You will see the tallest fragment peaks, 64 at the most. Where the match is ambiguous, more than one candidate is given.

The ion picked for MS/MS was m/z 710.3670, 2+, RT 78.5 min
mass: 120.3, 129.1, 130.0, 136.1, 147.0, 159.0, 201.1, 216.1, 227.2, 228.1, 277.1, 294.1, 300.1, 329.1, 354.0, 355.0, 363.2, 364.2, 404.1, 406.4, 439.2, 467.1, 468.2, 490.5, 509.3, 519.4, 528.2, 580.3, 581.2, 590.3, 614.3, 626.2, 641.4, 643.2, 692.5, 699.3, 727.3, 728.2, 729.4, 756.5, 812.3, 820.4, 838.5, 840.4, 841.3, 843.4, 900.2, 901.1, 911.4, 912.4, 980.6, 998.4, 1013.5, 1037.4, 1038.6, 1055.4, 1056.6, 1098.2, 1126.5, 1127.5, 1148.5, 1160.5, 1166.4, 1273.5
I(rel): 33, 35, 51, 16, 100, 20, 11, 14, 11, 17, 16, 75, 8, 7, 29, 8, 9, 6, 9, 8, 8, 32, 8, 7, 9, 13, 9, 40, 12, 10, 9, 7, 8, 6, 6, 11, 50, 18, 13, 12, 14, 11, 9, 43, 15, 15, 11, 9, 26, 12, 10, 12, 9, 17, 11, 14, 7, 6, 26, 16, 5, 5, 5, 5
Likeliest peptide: EAAQSIEQRLM[Oxidation]K, probability 0.75
Precursor neutral mass: 1418.719 Da
Fragment annotation:
y1	147.0
y2	294.1
y6	820.4
y7^2+	467.1
y9	1148.5
b2	201.1
b9	1013.5
b10	1126.5
y1-H2O	129.1
y1-NH3	130.0
y2-NH3	277.1
b8-NH3	840.4
b8-NH3 iso1	841.3
b10 iso1	1127.5

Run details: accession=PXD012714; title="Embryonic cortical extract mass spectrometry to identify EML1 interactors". Sample source (organism): Mus musculus. Sample details: strain: Swiss; material: embryonic cerebral cortex lysate; time: embryonic day 13.5; extract: Strep-Tactin pull-down, on-bead tryptic digest. Digestion: trypsin. Acquisition: HCD on Orbitrap Fusion. Fragment masses are of low resolution, good to about 0.5 m/z.